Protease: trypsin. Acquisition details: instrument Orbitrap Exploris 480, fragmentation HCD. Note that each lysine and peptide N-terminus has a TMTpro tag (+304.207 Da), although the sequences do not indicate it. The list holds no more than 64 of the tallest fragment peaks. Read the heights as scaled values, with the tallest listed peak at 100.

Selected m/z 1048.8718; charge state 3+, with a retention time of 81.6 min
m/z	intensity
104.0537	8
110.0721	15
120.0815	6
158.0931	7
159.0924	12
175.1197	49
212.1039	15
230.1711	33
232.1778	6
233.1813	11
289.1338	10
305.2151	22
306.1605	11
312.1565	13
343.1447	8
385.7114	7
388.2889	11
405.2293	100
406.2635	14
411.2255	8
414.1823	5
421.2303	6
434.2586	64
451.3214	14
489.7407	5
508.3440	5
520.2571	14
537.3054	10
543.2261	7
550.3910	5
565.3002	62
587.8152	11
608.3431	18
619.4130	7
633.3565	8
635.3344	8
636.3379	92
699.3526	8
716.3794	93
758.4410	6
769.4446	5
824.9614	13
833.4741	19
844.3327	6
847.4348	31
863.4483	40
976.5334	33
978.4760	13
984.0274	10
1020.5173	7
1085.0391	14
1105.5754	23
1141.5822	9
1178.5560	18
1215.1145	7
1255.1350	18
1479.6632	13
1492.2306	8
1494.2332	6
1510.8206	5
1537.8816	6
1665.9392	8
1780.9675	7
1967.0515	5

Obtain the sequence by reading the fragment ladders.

The neutral mass is 3143.594 Da for the 3+ precursor at m/z 1048.8718.

From a start of water plus a proton (19.018), the y ions read from the C-terminal end:
y1 175.1197: +156.1019 = R
y2 306.1605: +131.0408 = M
y3 405.2293: +99.0688 = V
y4 520.2571: +115.0278 = D
y6 716.3794: +196.1223 = a gap that fits P + V (order open)
y7 863.4483: +147.0689 = F
y8 976.5334: +113.0851 = L/I
y9 1105.5754: +129.0420 = E
y10 1537.8816: +432.3062 = K(+304.21)
y11 1665.9392: +128.0576 = Q
y12 1780.9675: +115.0283 = D
y13 1967.0515: +186.0840 = W
MH+ - last y ion: 1177.55 = residues not identified by this step

b-ion ladder, read starting at the N-terminus, from a single proton (1.007):
b1 434.2586: +433.2513 = E with the terminal +304.21
b2 565.3002: +131.0416 = M
b3 636.3379: +71.0377 = A
b5 847.4348: +211.0969 = a gap that fits N + P (order open)
b6 978.4760: +131.0412 = M
b8 1178.5560: +200.0800 = a gap that fits A + E, or C + P (order open)
b10 1479.6632: +301.1072 = a gap that fits D + W (order open)

These singly charged ions give only part of the sequence: EMA[211.0969 Da]M[200.0800 Da]WDQKELF[196.1223 Da]DVMR. Any L could be I.

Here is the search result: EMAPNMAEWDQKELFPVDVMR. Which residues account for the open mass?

211.0969 = PN (calculated 211.096)
200.0800 = AE (calculated 200.080)
196.1223 = PV (calculated 196.121)
Calculated mass 3143.574 Da; observed 3143.594 Da.

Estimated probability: 99%
Assignments:
y3: 405.2293
y6: 716.3794
b3: 636.3379
b1: 434.2586
b2: 565.3002
y1: 175.1197
y7: 863.4483
y8: 976.5334
b5: 847.4348
y9: 1105.5754
intact tag: 305.2151
y11++: 833.4741
b8: 1178.5560
y18++: 1255.1350
a3: 608.3431
int. PN: 212.1039
a1: 406.2635
y4: 520.2571
b13++: 1085.0391
b10: 1479.6632
b6: 978.4760
int. PVD: 312.1565
y11-NH3++: 824.9614
imm W: 159.0924
y2: 306.1605
y13++: 984.0274
y2-NH3: 289.1338
a2: 537.3054
b14++: 1141.5822
int. PVDV: 411.2255
imm M: 104.0537
int. PNM: 343.1447
y6-NH3: 699.3526
y11: 1665.9392
b15++: 1215.1145
y12: 1780.9675
int. PNMAE: 543.2261
b12++: 1020.5173
y1-NH3: 158.0931
y10: 1537.8816
imm F: 120.0815
int. MAPN: 414.1823
y10++: 769.4446
y13: 1967.0515